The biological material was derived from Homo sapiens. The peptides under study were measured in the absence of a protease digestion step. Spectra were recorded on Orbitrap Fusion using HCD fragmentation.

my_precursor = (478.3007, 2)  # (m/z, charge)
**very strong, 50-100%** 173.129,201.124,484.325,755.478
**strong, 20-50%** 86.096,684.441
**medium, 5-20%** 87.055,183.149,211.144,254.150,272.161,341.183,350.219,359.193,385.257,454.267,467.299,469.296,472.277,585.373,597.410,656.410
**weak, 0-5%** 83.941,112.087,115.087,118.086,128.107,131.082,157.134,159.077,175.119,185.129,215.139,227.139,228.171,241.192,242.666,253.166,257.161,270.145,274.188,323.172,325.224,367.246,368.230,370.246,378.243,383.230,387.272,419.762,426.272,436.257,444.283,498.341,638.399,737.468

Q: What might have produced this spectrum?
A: SLASLPLRV (prob. 0.99)

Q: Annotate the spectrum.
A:
118.086 y1
274.188 y2
387.272 y3
484.325 y4
242.666 y4^2
597.410 y5
684.441 y6
755.478 y7
378.243 y7^2
201.124 b2
272.161 b3
359.193 b4
472.277 b5
419.762 b8^2
257.161 y2-NH3
370.246 y3-NH3
467.299 y4-NH3
737.468 y7-H2O
426.272 y8-NH3^2
254.150 b3-H2O
341.183 b4-H2O
454.267 b5-H2O
173.129 a2
444.283 a5
469.296 parent-H2O^2
131.082 internal AS-CO
157.134 internal LA-CO
159.077 internal AS
183.149 internal LP-CO
185.129 internal LA
211.144 internal LP
367.246 internal PLR
86.096 immonium L/I
112.087 immonium R-NH3

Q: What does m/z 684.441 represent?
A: That peak, m/z 684.441, is y6: the last 6 residues (SLPLRV), charge 1+.

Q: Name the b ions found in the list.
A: b2, b3, b4, b5 and b8.

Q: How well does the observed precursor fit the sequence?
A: The calculated value is m/z 478.3004, and the resulting error is +0.7 ppm.

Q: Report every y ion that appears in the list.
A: y1, y2, y3, y4, y5, y6 and y7.